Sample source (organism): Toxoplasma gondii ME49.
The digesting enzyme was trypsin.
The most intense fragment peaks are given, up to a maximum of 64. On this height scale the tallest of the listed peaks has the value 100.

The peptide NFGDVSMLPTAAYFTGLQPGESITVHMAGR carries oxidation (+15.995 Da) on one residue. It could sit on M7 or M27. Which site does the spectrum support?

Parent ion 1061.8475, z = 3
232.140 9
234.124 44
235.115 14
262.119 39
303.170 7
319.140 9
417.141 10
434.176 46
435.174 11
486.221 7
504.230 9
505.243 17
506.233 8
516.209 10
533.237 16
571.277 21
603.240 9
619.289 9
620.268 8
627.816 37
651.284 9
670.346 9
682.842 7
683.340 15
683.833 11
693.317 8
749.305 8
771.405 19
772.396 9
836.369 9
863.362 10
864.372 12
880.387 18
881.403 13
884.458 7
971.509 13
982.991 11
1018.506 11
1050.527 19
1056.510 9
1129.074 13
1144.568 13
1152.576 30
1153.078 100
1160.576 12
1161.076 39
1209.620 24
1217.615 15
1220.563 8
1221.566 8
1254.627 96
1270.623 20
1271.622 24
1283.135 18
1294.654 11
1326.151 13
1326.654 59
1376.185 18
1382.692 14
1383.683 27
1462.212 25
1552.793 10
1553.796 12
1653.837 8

Modification at M7 explains y12++ at 627.816, y22++ at 1152.576 and y12+ at 1254.627; modification at M27 does not. The modification is assigned to M7: NFGDVSM[Oxidation]LPTAAYFTGLQPGESITVHMAGR.

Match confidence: 99%
Annotated peaks:
y12+	1254.627
a2+	234.124
b2+	262.119
y12++	627.816
y22++	1152.576
y5+	571.277
b8+	880.387
a5+	505.243
b5+	533.237
y13+	1382.692
y9+	971.509
y25++	1326.151
y15+ M+1	1553.796
b4-NH3+	417.141
b5-NH3+	516.209
b8-NH3+	863.362
y15+	1552.793
b3+	319.140
y2+	232.140
y6+	670.346
b6-NH3+	603.240
b12+ M+1	1221.566
b12+	1220.563
b6+	620.268
y16+	1653.837
y13-H2O++	682.842